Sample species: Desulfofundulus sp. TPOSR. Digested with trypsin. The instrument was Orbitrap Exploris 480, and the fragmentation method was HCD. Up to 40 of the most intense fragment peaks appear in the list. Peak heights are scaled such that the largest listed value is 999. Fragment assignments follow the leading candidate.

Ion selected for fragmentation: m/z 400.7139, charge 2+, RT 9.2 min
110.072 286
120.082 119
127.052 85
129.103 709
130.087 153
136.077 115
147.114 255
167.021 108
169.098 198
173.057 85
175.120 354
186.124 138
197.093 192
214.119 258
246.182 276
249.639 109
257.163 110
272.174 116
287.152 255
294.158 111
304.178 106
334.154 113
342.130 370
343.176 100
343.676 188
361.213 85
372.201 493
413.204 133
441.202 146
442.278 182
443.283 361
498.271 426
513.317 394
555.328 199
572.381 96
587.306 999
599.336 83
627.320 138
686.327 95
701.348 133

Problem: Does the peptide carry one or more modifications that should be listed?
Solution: No reportable modification.

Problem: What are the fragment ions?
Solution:
- y1 +K, 147.11
- y2 +V, 246.18
- y3 +D, 361.21
- y5 +PE, 587.31
- y5++, 294.16
- y6 +N, 701.35
- b2 +VN, 214.12
- y1-H2O, 129.10
- y1-NH3, 130.09
- b2-NH3, 197.09
- a2, 186.12
- int. PED, 342.13
- int. PEDV, 441.20

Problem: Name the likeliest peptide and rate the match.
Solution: VNPEDVK (confidence 98%)

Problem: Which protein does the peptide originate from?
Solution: Aspartate-semialdehyde dehydrogenase (asd, A0A1M6B6U7, Desulfofundulus thermosubterraneus), residues 109 to 115.

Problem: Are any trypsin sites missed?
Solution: Missed cleavages: none.